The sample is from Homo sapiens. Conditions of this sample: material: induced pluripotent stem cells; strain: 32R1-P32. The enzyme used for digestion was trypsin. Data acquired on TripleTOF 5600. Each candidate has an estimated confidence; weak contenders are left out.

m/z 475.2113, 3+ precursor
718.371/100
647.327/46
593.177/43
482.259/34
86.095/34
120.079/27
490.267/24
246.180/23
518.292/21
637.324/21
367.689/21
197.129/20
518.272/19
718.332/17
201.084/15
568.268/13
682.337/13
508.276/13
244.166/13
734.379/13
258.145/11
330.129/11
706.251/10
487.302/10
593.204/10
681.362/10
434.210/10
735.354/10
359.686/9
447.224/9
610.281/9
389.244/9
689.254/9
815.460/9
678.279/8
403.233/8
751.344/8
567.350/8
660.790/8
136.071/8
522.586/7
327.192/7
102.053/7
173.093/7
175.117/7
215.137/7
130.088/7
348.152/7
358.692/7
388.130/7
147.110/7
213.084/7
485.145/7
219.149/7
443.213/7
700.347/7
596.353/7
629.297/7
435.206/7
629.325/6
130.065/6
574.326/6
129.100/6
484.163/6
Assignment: NC[+57.0215]TC[+57.0215]GLAEELEK
Match probability: 99%
Not ruled out: none close
PTMs: carbamidomethylation on C2 and carbamidomethylation on C4 | Calculated mass: 1422.6119 Da | Explained intensity: 37% | Cleavages seen: 6 of 11 | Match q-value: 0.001 | From protein: Anamorsin (CIAPIN1, Q6FI81) | Species: Homo sapiens | Order not shown by the fragments: N1-G5, L10-E11
Assigned peaks: {"y6": 718.371, "y5": 647.327, "b5": 593.177, "immonium L/I": 86.095, "y4": 518.292, "y2-H2O": 258.145, "int. AEE": 330.129, "b6": 706.251, "y6^2+": 359.686, "y3": 389.244, "y1-NH3": 130.088, "y1": 147.110, "int. LAEE": 443.213, "y6-H2O": 700.347, "y5-H2O": 629.325}